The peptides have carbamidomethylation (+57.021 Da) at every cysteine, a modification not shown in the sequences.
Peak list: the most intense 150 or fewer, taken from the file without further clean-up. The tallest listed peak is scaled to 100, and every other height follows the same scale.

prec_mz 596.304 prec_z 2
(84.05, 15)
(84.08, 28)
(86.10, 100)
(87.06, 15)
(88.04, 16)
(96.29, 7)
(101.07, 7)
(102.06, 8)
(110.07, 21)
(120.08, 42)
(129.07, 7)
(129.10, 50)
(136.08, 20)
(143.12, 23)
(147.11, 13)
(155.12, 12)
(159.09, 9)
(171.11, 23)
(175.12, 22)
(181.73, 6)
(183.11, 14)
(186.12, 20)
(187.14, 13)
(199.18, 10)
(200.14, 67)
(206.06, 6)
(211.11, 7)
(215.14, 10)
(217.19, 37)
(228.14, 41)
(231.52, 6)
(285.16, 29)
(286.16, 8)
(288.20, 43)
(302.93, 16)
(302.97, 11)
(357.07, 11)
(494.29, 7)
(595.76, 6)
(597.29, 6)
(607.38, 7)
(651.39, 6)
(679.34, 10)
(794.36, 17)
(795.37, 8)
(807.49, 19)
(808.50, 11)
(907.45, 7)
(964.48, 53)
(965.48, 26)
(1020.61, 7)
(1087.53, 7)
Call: NLGIDFEDIR - 99%
Modifications: none
Formula: C52H82N14O18
Calculated mass: 1190.5932 Da
Bond coverage: 6 of 9
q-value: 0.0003
Source protein: Aryl hydrocarbon receptor (AHR, P35869)
Residues: 545-554
Organism: Homo sapiens
Order taken from the database: N1-L2, F6-D8
Matched peaks:
imm. E-18	84.05
imm. L/I	86.10
a1	87.06
imm. D	88.04
imm. E	102.06
imm. F	120.08
int LG-28	143.12
int LG	171.11
y1	175.12
a2	200.14
b2-17	211.11
b2	228.14
b3	285.16
b3+i	286.16
y2	288.20
y5	679.34
y6	794.36
y6+i	795.37
y7	907.45
y8	964.48
y8+i	965.48

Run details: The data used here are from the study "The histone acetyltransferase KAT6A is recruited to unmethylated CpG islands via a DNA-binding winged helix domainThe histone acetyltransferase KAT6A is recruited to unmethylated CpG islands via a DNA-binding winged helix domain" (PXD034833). The sample was taken from Homo sapiens. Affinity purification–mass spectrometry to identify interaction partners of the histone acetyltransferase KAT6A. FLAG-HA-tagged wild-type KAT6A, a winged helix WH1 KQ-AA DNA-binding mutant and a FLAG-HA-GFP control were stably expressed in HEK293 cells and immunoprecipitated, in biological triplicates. Experimental condition: strain: HEK293; material: cells; extract: FLAG immunoprecipitation. Digestion: trypsin. How were the spectra acquired? On Q Exactive HF, using HCD.